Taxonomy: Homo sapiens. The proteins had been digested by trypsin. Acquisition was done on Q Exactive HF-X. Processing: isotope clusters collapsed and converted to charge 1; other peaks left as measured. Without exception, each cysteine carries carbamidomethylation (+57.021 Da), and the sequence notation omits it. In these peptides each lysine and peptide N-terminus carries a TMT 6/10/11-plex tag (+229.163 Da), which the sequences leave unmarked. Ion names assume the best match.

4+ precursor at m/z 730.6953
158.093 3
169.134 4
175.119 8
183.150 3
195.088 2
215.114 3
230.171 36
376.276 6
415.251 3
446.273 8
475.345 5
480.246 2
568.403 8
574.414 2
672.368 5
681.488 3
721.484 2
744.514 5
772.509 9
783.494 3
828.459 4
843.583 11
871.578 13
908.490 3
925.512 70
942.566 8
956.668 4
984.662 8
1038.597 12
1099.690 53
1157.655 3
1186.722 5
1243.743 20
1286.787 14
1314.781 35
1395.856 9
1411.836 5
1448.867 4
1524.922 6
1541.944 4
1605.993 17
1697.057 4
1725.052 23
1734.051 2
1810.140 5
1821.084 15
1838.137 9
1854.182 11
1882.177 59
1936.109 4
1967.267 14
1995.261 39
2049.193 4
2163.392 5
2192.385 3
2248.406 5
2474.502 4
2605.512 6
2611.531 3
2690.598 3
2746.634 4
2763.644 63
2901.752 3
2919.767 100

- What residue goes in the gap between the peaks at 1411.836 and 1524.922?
  A gap of 113.086 fits leucine or isoleucine (L/I), residue mass 113.084.

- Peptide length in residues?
  It contains 22 residues.

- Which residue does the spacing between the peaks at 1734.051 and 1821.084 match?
  Delta = 87.033; match: serine (S) (residue mass 87.032).

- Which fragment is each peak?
  y1 = 175.119; y4 = 446.273; y6 = 672.368; y8 = 828.459; y9 = 925.512; y10 = 1038.597; y11 = 1395.856; y13 = 1605.993; y15 = 1734.051; y16 = 1821.084; y17 = 1936.109; y18 = 2049.193; b2 = 415.251; b3 = 772.509; b4 = 871.578; b5 = 984.662; b6 = 1099.690; b7 = 1186.722; b8 = 1243.743; b9 = 1314.781; b10 = 1411.836; b11 = 1524.922; b12 = 1882.177; b13 = 1995.261; b16 = 2248.406; b18 = 2474.502; y1-NH3 = 158.093; y2-NH3 = 215.114; y9-NH3 = 908.490; a3 = 744.514; a4 = 843.583; a5 = 956.668; a9 = 1286.787; a12 = 1854.182; a13 = 1967.267; p = 2919.767; int(PVGPE) = 480.246; int(PIK) = 568.403; int(PIKI) = 681.488; tag ion = 230.171

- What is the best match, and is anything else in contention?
  #1 GQKVLDSGAPIKIPVGPETLGR: 0.99

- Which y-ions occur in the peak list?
  y1, y4, y6, y8, y9, y10, y11, y13, y15, y16, y17 and y18.

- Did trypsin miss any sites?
  Yes, 2: after K3 and K12.

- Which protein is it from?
  ATP synthase F(1) complex subunit beta, mitochondrial (ATP5F1B, P06576), residues 122 to 143.